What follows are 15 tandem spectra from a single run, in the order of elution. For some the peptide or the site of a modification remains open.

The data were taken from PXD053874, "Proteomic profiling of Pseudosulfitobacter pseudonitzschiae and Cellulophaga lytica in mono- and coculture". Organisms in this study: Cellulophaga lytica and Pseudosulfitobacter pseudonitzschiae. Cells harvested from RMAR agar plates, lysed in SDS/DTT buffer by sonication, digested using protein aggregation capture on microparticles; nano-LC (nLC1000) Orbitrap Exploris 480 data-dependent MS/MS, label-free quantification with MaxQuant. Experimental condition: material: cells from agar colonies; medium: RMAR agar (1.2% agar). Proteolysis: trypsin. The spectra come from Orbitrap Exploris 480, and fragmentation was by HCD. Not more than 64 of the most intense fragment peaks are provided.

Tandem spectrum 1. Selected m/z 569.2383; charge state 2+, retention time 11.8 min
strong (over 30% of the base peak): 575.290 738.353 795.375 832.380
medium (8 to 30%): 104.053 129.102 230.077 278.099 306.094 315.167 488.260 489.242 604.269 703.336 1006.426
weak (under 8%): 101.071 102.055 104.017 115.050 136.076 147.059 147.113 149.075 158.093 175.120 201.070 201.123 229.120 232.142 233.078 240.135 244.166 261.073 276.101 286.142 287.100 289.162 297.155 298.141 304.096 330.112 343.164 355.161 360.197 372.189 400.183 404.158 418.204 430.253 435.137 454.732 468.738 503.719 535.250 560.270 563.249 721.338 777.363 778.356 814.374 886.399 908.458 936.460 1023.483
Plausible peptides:
1) MC[+71.0371]EVDAENR (probable)
Annotated peaks:
- 102.055: imm E
- 104.053: imm M
- 158.093: y1-NH3+
- 175.120: y1+
- 278.099: a2+
- 286.142: internal VDA
- 289.162: y2+
- 306.094: b2+
- 343.164: y6-H2O++
- 418.204: y3+
- 435.137: b3+
- 489.242: y4+
- 503.719: y8++
- 604.269: y5+
- 703.336: y6+
- 814.374: y7-H2O+
- 832.380: y7+
- 1006.426: y8+

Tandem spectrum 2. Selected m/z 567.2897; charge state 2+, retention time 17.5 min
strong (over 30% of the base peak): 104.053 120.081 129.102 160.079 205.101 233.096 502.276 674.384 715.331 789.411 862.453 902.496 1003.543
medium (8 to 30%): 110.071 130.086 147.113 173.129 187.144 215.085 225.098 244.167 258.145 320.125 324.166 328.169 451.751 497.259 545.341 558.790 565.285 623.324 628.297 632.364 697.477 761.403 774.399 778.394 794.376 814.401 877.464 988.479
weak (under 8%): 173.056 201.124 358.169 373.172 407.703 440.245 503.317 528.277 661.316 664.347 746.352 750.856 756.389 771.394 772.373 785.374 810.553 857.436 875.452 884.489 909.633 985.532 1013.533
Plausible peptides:
1) GDVTEESGVLK (probable)
Elemental formula: C47H80N12O20 | Explained intensity: 13% | Bonds covered: 6 of 10
Annotated peaks:
- 129.102: y1-H2O+
- 130.086: y1-NH3+
- 147.113: y1+
- 173.056: b2+
- 373.172: b4+
- 503.317: y5+
- 632.364: y6+
- 761.403: y7+
- 862.453: y8+

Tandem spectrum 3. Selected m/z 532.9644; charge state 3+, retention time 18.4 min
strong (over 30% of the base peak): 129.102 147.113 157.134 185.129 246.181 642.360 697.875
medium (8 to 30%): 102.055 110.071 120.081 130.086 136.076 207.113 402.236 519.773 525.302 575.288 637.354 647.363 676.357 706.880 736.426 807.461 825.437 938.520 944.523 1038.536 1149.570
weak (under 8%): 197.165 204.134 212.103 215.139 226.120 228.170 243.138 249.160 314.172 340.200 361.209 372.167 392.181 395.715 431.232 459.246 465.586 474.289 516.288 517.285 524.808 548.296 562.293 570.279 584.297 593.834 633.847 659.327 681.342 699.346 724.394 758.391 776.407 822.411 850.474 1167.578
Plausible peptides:
1) AIEPNKHAVYLDVK (confident)
Elemental formula: C73H117N19O21 | Explained intensity: 68% | Bonds covered: 11 of 13
Annotated peaks:
- 102.055: imm E
- 110.071: imm H
- 129.102: y1-H2O+
- 130.086: y1-NH3+
- 136.076: imm Y
- 147.113: y1+
- 157.134: a2+
- 185.129: b2+
- 212.103: internal PN
- 228.170: y2-H2O+
- 246.181: y2+
- 314.172: b3+
- 340.200: internal PNK
- 361.209: y3+
- 392.181: internal YLD
- 395.715: b7++
- 431.232: b8++
- 474.289: y4+
- 548.296: internal PNKHA
- 562.293: b10++
- 593.834: y10++
- 633.847: y11-NH3++
- 637.354: y5+
- 642.360: y11++
- 647.363: internal PNKHAV
- 676.357: b12++
- 697.875: y12-H2O++
- 706.880: y12++
- 736.426: y6+
- 807.461: y7+
- 944.523: y8+

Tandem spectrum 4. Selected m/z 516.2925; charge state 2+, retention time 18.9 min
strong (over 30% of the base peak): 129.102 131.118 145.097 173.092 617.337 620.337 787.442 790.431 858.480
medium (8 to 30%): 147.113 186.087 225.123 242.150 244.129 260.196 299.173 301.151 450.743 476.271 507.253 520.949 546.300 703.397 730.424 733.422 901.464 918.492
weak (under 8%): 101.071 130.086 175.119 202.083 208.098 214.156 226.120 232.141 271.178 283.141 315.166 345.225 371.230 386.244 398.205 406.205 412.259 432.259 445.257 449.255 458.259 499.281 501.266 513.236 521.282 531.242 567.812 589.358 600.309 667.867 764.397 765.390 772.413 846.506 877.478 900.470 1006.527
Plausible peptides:
1) TAAGIANSLGR selected as M+1 (probable)
Elemental formula: C42H75N15O15 | Explained intensity: 42% | Bonds covered: 9 of 10
Annotated peaks:
- 145.097: a2+
- 173.092: b2+
- 175.119: y1+
- 226.120: b3-H2O+
- 232.141: y2+
- 242.150: internal AGI
- 244.129: b3+
- 283.141: b4-H2O+
- 299.173: internal IAN
- 301.151: b4+
- 315.166: internal NSL
- 345.225: y3+
- 432.259: y4+
- 546.300: y5+
- 600.309: y6-NH3+
- 617.337: y6+
- 730.424: y7+
- 787.442: y8+
- 858.480: y9+

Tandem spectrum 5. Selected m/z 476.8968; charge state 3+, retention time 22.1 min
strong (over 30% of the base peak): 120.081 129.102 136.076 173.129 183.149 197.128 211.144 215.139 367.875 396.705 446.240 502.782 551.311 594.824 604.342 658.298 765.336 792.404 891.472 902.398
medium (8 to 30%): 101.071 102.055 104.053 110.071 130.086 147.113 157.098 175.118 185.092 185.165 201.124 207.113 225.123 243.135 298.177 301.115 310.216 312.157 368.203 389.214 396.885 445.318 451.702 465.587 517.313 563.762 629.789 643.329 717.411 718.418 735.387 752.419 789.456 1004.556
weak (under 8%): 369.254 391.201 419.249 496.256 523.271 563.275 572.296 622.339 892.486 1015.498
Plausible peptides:
1) IGDQLHGC[+71.0371]DMLR (probable)
Annotated peaks:
- 101.071: imm Q
- 104.053: imm M
- 110.071: imm H
- 175.118: y1+
- 419.249: y3+
- 451.702: y7++
- 563.275: y9-H2O++
- 563.762: y9-NH3++
- 629.789: y10++
- 658.298: y11++
- 765.336: y6+
- 902.398: y7+
- 1015.498: y8+

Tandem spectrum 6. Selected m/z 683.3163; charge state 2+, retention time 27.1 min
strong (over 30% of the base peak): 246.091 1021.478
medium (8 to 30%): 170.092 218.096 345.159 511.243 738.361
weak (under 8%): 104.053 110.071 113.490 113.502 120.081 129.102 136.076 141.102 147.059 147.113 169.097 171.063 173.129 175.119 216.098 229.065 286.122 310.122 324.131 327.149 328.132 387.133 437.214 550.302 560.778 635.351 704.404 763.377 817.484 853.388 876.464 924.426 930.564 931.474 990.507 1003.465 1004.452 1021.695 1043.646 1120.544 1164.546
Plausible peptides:
1) NMVPADCPYTVR (probable)
Annotated peaks:
- 104.053: imm M
- 136.076: imm Y
- 141.102: internal PA-CO
- 169.097: internal PA
- 175.119: y1+
- 218.096: a2+
- 229.065: b2-NH3+
- 246.091: b2+
- 327.149: b3-H2O+
- 328.132: b3-NH3+
- 345.159: b3+
- 387.133: internal PADC
- 511.243: y9++
- 560.778: y10++
- 635.351: y5+
- 738.361: y6+
- 853.388: y7+
- 924.426: y8+
- 1003.465: y9-H2O+
- 1004.452: y9-NH3+
- 1021.478: y9+
- 1120.544: y10+

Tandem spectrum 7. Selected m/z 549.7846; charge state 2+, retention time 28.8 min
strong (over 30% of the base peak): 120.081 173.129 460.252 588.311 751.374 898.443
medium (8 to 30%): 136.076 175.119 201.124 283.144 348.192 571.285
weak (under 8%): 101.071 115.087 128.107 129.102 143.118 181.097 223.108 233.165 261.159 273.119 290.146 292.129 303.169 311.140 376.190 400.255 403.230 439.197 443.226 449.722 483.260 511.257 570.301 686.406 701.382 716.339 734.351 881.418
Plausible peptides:
1) SIFYQGLDR (confident)
Elemental formula: C50H75N13O15 | Explained intensity: 96% | Bonds covered: 7 of 8
Annotated peaks:
- 101.071: imm Q
- 120.081: imm F
- 136.076: imm Y
- 173.129: a2+
- 175.119: y1+
- 201.124: b2+
- 233.165: internal IF-CO
- 261.159: internal IF
- 273.119: y2-NH3+
- 283.144: internal FY-CO
- 290.146: y2+
- 292.129: internal YQ
- 311.140: internal FY
- 348.192: b3+
- 376.190: y6++
- 403.230: y3+
- 439.197: internal FYQ
- 443.226: y4-NH3+
- 449.722: y7++
- 460.252: y4+
- 483.260: a4+
- 511.257: b4+
- 570.301: y5-H2O+
- 571.285: y5-NH3+
- 588.311: y5+
- 734.351: y6-NH3+
- 751.374: y6+
- 881.418: y7-NH3+
- 898.443: y7+

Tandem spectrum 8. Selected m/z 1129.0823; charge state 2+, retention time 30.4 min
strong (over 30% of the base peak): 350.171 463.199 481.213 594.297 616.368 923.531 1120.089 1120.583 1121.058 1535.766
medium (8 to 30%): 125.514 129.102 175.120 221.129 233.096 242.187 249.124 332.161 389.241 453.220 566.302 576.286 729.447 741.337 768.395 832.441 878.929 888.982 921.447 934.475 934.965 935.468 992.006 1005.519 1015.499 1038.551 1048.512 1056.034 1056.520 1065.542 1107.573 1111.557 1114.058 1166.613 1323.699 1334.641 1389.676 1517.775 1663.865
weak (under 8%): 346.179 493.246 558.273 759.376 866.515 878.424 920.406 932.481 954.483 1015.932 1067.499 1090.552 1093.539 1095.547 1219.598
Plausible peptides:
1) TFTMIKPDGVEN[+0.9840]GHIGGILEK (confident)
Elemental formula: C100H161N25O32S | Explained intensity: 78% | Bonds covered: 15 of 20
Annotated peaks:
- 129.102: y1-H2O+
- 221.129: a2+
- 233.096: internal TM
- 242.187: internal IK
- 249.124: b2+
- 332.161: b3-H2O+
- 346.179: internal TMI
- 350.171: b3+
- 389.241: y3+
- 453.220: a4+
- 463.199: b4-H2O+
- 481.213: b4+
- 493.246: internal FTMI
- 566.302: a5+
- 576.286: b5-H2O+
- 594.297: b5+
- 616.368: y6+
- 729.447: y7+
- 759.376: y15-H2O++
- 768.395: y15++
- 832.441: y16++
- 866.515: y8+
- 878.424: b17++
- 878.929: b17++ isotope
- 888.982: y17++
- 923.531: y9+
- 934.475: b8+
- 934.965: b18++
- 935.468: b18++ isotope
- 1038.551: y10+
- 1056.034: b20++
- 1090.552: b10+
- 1120.089: precursor-H2O++
- 1120.583: precursor-NH3++
- 1219.598: b11+
- 1323.699: y13+
- 1334.641: b12+
- 1517.775: y15-H2O+
- 1535.766: y15+
- 1663.865: y16+

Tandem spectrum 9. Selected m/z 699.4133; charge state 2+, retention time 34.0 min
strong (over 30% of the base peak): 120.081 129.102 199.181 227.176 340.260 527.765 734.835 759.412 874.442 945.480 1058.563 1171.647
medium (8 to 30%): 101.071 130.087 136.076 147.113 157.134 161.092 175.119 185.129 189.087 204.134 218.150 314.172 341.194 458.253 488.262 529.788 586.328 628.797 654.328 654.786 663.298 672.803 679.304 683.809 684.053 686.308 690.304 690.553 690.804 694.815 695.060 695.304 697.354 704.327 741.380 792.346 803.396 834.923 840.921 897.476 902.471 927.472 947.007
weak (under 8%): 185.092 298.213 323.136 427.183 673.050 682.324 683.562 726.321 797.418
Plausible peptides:
1) LILLADGTIFHGK (confident)
Elemental formula: C66H108N16O17 | Explained intensity: 53% | Bonds covered: 9 of 12
Annotated peaks:
- 120.081: imm F
- 129.102: y1-H2O+
- 130.087: y1-NH3+
- 147.113: y1+
- 157.134: internal LA-CO
- 185.129: internal LA
- 199.181: a2+
- 204.134: y2+
- 227.176: b2+
- 298.213: internal LLA
- 340.260: b3+
- 341.194: y3+
- 488.262: y4+
- 529.788: y10++
- 586.328: y11++
- 759.412: y7+
- 874.442: y8+
- 927.472: y9-H2O+
- 945.480: y9+
- 1058.563: y10+
- 1171.647: y11+

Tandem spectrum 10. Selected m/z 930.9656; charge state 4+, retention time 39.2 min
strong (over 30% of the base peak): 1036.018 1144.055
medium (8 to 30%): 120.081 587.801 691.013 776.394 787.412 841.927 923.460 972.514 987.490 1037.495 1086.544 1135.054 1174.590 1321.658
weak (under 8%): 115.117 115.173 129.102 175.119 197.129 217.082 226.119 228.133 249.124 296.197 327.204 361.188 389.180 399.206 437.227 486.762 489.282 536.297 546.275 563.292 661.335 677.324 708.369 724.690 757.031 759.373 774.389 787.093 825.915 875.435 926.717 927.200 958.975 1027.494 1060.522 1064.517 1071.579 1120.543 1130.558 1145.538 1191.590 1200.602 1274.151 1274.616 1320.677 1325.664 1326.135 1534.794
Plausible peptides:
1) SAEKFNVPVVCFIDTPGAYPGIEAEERGQGEAIAR (probable)
Annotated peaks:
- 120.081: imm F
- 175.119: y1+
- 197.129: internal VP
- 217.082: internal DT
- 226.119: internal PGA
- 296.197: internal VPV
- 361.188: internal FNV
- 389.180: internal PGAY
- 399.206: internal PVVC
- 437.227: b8++
- 486.762: b9++
- 489.282: internal KFNV
- 536.297: b10++
- 546.275: internal PVVCF
- 587.801: b11++
- 661.335: b12++
- 677.324: b6+
- 691.013: y20+++
- 724.690: y21+++
- 759.373: b7-NH3+
- 776.394: b7+
- 825.915: b15++
- 841.927: y16++
- 923.460: y17++
- 926.717: precursor-NH3++++
- 958.975: y18++
- 972.514: b9+
- 987.490: y19++
- 1027.494: y20-NH3++
- 1036.018: y20++
- 1071.579: b10+
- 1135.054: y22-H2O++
- 1144.055: y22++
- 1174.590: b11+
- 1191.590: y23-H2O++
- 1200.602: y23++
- 1321.658: b12+

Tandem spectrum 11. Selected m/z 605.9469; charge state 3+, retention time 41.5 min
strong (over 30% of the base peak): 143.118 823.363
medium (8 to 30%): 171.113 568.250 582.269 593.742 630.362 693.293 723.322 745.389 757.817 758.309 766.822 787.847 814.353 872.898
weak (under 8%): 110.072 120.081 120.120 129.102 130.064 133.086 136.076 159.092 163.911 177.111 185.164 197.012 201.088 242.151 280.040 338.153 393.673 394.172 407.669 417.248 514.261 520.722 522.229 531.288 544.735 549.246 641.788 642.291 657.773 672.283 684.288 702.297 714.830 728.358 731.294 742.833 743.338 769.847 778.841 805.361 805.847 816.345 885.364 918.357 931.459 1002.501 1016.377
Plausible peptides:
1) AVAEYLEAWDVNREI and a calcium ion in place of two protons (+37.947 Da), position not fixed by the fragments (probable)
Annotated peaks:
- 136.076: imm Y
- 143.118: a2+
- 159.092: imm W
- 171.113: b2+
- 201.088: internal AE
- 242.151: b3+
- 417.248: y3+
- 514.261: y4-NH3+
- 531.288: y4+
- 549.246: y13+++
- 582.269: y14+++
- 630.362: y5+
- 641.788: y10++
- 642.291: y10++ isotope
- 723.322: y11++
- 728.358: y6-NH3+
- 745.389: y6+
- 769.847: b13-NH3++
- 778.841: y12-H2O++
- 787.847: y12++
- 814.353: y13-H2O++
- 823.363: y13++
- 872.898: y14++
- 885.364: b8+
- 931.459: y7+
- 1002.501: y8+

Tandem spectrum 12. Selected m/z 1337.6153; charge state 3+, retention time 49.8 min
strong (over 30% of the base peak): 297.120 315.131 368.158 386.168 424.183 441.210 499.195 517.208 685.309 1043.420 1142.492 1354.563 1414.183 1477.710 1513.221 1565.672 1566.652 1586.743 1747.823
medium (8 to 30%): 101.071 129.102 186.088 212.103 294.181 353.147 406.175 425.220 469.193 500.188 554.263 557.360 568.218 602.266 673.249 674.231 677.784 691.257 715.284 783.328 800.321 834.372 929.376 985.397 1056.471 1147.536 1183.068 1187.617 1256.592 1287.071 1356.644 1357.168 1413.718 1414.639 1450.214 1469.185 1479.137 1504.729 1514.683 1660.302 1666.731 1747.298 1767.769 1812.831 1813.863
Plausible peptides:
1) EGQAMC[+71.0371]FFAGANSIFAGDKLLTTPNPDVNEDMEMFK selected as M+1 (probable)
Annotated peaks:
- 101.071: imm Q
- 129.102: y1-H2O+
- 186.088: internal GQ
- 212.103: internal PN
- 294.181: y2+
- 297.120: b3-H2O+
- 315.131: b3+
- 368.158: b4-H2O+
- 386.168: b4+
- 424.183: internal PNPD
- 425.220: y3+
- 469.193: internal C[+71.0371]FF
- 499.195: b5-H2O+
- 500.188: b5-NH3+
- 517.208: b5+
- 554.263: y4+
- 673.249: b6-H2O+
- 674.231: b6-NH3+
- 677.784: y11++
- 685.309: y5+
- 691.257: b6+
- 783.328: y13++
- 800.321: y6+
- 929.376: y7+
- 985.397: b8+
- 1043.420: y8+
- 1056.471: b20-H2O++
- 1142.492: y9+
- 1147.536: y20++
- 1183.068: y21++
- 1256.592: y22++
- 1354.563: y11+
- 1356.644: y24++
- 1469.185: y27-NH3++
- 1477.710: y27++
- 1504.729: y28-NH3++
- 1513.221: y28++
- 1565.672: y13+
- 1586.743: y29++
- 1660.302: y30++
- 1666.731: y14+
- 1747.298: y31++
- 1767.769: y15+
- 1812.831: y32++

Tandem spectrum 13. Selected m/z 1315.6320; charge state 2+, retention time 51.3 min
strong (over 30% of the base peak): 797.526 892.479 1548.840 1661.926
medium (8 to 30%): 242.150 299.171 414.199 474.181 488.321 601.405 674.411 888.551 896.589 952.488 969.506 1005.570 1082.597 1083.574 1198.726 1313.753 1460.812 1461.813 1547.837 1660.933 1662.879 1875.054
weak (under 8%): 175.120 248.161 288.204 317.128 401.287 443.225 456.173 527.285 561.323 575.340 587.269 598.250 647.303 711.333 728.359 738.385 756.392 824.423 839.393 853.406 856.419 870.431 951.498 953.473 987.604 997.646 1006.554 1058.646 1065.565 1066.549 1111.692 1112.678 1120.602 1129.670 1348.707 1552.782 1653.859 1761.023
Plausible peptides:
1) N[+0.9840]GSVDIDQFTGFDLDLPGYTVEVK (probable)
Elemental formula: C118H176N26O42 | Explained intensity: 13% | Bonds covered: 9 of 23
Annotated peaks:
- 456.173: b5-H2O+
- 474.181: b5+
- 575.340: y5+
- 587.269: b6+
- 892.479: y8+
- 1005.570: y9+
- 1120.602: y10+
- 1348.707: y12+
- 1552.782: y14+
- 1653.859: y15+

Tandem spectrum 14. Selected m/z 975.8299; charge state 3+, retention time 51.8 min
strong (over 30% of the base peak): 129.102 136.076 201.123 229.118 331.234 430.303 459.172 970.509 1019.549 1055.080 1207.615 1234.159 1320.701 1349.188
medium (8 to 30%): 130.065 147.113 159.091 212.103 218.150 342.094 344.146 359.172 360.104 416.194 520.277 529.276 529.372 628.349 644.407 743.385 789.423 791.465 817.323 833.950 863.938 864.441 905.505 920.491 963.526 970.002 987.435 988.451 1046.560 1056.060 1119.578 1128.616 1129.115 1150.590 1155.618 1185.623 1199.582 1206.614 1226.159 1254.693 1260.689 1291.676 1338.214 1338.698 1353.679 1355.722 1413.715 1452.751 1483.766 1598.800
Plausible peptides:
1) VEDDPNFGIVLKDYLGMNNFDVVLAK (confident)
Elemental formula: C133H205N31O41S | Explained intensity: 79% | Bonds covered: 24 of 25
Annotated peaks:
- 129.102: y1-H2O+
- 136.076: imm Y
- 147.113: y1+
- 201.123: a2+
- 212.103: internal PN
- 218.150: y2+
- 229.118: b2+
- 331.234: y3+
- 342.094: internal EDD-H2O
- 344.146: b3+
- 359.172: internal PNF
- 360.104: internal EDD
- 416.194: internal PNFG
- 430.303: y4+
- 459.172: b4+
- 520.277: internal LKDY
- 529.276: internal PNFGI
- 529.372: y5+
- 628.349: internal PNFGIV
- 644.407: y6+
- 791.465: y7+
- 817.323: b7+
- 863.938: y15++
- 864.441: y15++ isotope
- 905.505: y8+
- 920.491: y16++
- 987.435: b9+
- 1019.549: y9+
- 1046.560: y19-NH3++
- 1055.080: y19++
- 1128.616: y20++
- 1129.115: y20++ isotope
- 1150.590: y10+
- 1185.623: y21++
- 1199.582: b11+
- 1207.615: y11+
- 1234.159: y22++
- 1291.676: y23++
- 1320.701: y12+
- 1349.188: y24++
- 1413.715: y25++
- 1483.766: y13+
- 1598.800: y14+

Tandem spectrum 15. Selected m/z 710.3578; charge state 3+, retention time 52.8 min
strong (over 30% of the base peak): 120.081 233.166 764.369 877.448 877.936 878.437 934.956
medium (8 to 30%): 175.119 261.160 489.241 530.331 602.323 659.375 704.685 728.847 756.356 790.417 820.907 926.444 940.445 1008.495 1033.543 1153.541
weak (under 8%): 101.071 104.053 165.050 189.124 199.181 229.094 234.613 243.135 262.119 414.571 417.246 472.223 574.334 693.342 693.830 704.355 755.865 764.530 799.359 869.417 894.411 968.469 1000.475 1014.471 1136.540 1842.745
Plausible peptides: no confident match